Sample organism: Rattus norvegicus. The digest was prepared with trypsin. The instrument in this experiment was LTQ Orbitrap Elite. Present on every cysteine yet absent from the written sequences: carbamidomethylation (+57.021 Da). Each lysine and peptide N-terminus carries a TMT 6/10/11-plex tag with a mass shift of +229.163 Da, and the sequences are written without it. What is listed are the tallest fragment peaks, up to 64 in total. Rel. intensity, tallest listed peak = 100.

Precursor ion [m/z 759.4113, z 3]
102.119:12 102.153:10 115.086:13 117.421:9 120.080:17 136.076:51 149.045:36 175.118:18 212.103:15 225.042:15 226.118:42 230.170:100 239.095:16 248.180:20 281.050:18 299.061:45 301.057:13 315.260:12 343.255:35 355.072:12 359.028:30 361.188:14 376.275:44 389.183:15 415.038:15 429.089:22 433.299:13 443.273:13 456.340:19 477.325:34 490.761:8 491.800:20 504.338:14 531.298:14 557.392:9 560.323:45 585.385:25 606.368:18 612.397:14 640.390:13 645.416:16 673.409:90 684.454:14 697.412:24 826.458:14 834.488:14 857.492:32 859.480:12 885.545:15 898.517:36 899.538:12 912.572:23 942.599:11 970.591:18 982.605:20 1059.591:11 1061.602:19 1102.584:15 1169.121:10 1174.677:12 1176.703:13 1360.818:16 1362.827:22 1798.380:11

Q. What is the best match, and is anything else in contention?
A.
- TTQIPQYLFEEGYTK: 0.99

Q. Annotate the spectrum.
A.
376.275: y1+
477.325: y2+
640.390: y3+
697.412: y4+
826.458: y5+
560.323: b3+
673.409: b4+
898.517: b6+
1061.602: b7+
1174.677: b8+
645.416: a4+
389.183: internal PQY
120.080: Imm-F
136.076: Imm-Y
230.170: whole tag

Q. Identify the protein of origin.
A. Pre-mRNA-splicing factor ATP-dependent RNA helicase DHX16 (Dhx16, A0A9K3Y7B8), residues 432 to 446.

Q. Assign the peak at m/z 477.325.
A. The m/z 477.325 peak is y2+, meaning the last 2 residues (TK), charge 1+.

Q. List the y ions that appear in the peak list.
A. y1, y2, y3, y4 and y5.

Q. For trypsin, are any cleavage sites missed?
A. No missed cleavages.